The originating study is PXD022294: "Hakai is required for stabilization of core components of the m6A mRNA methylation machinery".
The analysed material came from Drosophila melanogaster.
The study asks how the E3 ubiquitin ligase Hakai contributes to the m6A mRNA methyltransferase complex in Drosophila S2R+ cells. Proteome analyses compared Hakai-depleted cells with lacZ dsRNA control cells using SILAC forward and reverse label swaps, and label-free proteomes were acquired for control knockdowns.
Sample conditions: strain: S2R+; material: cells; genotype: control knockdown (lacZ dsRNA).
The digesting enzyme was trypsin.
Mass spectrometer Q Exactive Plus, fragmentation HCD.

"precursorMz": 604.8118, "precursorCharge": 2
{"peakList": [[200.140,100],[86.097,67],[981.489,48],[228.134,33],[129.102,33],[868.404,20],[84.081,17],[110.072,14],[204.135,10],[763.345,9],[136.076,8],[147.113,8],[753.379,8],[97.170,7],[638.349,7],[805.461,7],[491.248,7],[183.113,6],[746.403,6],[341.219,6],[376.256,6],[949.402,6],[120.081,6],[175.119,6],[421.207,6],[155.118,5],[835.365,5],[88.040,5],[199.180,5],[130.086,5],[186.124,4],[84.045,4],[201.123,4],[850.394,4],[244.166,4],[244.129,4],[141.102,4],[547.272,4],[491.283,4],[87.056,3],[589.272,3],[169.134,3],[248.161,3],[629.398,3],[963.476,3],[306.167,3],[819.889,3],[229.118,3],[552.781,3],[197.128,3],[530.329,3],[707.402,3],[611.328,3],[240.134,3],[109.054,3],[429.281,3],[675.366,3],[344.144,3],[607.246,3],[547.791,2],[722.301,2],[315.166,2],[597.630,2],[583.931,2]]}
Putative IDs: {"NILDDFDKTK": "99%"}
Modified residues: none; Elemental formula: C53H85N13O19; Theoretical neutral mass: 1207.6085 Da; Mass error: +0.5 ppm; Share of listed intensity explained: 70%; Cleavages seen: 9 of 9; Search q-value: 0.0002; From protein: Eukaryotic translation initiation factor 4G1, isoform B (eIF4G1, A8DZ29); Location: 489-498; Neutral mass: 1207.609 Da; Order taken from the database: none
Labelled peaks:
84.081: immonium K-NH3
86.097: immonium L/I
87.056: a1
88.040: immonium D
120.081: immonium F
129.102: y1-H2O
130.086: y1-NH3
147.113: y1
200.140: a2
201.123: internal LD-CO
228.134: b2
229.118: internal LD
244.129: internal DK
248.161: y2
341.219: b3
344.144: internal LDD
376.256: y3
491.248: y8^2+
491.283: y4
547.791: y9^2+
638.349: y5
753.379: y6
850.394: y7-H2O
868.404: y7
963.476: y8-H2O
981.489: y8